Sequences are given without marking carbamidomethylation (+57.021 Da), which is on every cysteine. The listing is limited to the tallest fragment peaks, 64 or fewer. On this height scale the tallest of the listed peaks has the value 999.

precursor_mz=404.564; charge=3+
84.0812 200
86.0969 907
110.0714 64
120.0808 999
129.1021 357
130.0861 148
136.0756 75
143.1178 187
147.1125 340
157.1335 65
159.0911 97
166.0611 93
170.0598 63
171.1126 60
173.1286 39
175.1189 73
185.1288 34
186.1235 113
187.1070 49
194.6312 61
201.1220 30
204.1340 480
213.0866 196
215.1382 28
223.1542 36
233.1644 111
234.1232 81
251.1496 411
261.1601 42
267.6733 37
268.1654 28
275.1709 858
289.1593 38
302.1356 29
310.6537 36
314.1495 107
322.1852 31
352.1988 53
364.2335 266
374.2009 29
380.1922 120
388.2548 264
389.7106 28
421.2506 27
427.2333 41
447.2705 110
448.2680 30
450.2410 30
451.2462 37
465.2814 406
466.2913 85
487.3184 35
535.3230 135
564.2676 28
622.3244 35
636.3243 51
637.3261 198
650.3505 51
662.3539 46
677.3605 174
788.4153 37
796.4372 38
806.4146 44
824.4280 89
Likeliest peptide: IHLTPDFIAGK [99%]
Molecular formula: C57H90N14O15 | Cleavages seen: 9 of 10 | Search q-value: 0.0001 | Organism: Homo sapiens | Precursor neutral mass: 1210.670 Da | Order not fixed by the main ion series: I1-H2
Identified fragments: 84.0812 = immonium K-NH3 | 86.0969 = immonium L/I | 110.0714 = immonium H | 120.0808 = immonium F | 129.1021 = y1-H2O | 130.0861 = y1-NH3 | 147.1125 = y1 | 157.1335 = IA-CO internal | 185.1288 = IA internal | 186.1235 = y2-H2O | 187.1070 = y2-NH3 | 194.6312 = y4 2+ | 204.1340 = y2 | 213.0866 = PD internal | 215.1382 = LT internal | 223.1542 = a2 | 233.1644 = FI-CO internal | 251.1496 = b2 | 261.1601 = FI internal | 268.1654 = y5 2+ | 275.1709 = y3 | 352.1988 = HLT internal | 364.2335 = b3 | 374.2009 = y7 2+ | 388.2548 = y4 | 447.2705 = b4-H2O | 465.2814 = b4 | 535.3230 = y5 | 650.3505 = y6 | 677.3605 = b6 | 796.4372 = a7 | 806.4146 = b7-H2O | 824.4280 = b7

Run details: Proteins were subjected to digestion with trypsin.